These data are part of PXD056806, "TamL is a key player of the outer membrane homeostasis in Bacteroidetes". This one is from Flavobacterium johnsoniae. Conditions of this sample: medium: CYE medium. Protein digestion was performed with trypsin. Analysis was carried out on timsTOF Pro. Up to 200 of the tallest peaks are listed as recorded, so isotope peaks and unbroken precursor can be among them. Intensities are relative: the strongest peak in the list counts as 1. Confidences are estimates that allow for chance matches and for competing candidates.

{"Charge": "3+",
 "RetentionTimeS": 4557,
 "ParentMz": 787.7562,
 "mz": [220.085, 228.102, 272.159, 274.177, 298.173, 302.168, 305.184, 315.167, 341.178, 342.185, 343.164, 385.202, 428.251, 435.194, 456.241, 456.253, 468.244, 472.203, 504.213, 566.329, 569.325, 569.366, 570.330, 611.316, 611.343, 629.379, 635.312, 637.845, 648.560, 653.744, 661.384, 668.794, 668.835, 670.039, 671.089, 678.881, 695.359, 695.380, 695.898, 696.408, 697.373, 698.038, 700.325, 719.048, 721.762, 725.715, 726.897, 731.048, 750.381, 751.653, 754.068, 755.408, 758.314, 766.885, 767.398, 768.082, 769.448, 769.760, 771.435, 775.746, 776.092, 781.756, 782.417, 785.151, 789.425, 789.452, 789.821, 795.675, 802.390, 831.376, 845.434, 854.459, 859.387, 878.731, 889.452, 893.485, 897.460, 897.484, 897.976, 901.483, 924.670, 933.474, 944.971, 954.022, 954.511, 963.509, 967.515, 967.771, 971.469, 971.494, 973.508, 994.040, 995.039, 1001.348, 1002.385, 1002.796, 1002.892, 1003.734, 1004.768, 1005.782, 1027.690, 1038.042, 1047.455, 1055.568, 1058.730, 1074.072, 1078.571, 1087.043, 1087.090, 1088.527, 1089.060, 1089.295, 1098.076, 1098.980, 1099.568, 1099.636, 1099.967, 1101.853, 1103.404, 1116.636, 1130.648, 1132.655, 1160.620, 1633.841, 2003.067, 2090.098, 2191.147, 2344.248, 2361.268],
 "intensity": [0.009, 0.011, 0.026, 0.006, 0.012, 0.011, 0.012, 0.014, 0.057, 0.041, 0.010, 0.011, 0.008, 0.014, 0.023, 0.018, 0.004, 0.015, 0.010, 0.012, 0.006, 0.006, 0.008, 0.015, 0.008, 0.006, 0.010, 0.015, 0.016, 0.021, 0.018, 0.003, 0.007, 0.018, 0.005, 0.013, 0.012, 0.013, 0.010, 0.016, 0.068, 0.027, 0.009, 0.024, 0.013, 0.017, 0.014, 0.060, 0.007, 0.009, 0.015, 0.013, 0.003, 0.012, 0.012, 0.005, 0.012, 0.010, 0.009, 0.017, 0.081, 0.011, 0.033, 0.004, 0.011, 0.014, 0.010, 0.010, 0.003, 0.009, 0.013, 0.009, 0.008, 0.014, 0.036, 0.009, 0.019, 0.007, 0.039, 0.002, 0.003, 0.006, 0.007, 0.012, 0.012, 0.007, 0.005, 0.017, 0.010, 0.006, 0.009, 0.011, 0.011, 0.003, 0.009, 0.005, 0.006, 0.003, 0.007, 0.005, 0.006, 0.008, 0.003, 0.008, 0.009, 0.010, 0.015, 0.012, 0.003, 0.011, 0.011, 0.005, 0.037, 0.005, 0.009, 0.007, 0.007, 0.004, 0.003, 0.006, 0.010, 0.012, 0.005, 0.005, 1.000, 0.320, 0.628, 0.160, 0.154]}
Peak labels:
305.184 y_3
889.452 y_8
1130.648 y_10
695.898 y_12^2
2003.067 y_18
2090.098 y_19
697.373 y_19^3
2191.147 y_20
272.159 b_3
456.241 b_5
569.325 b_6
971.469 b_10
1087.090 y_20-18^2
341.178 b_4-18
767.398 b_8-18
963.509 b_18-18^2
1099.568 b_21-17^2
428.251 a_5
781.756 prec-18^3
298.173 internal SPI
343.164 internal LND
472.203 internal NDIE
ID: GITSPISEADFIKLNDIEITGK
Assignment confidence: 90%
Elemental formula: C105H173N25O36
Theoretical neutral mass: 2360.2475 Da
Precursor error: -0.3 ppm
Cleavages seen: 9 of 21
Taxon: Flavobacterium johnsoniae
Neutral mass: 2360.247 Da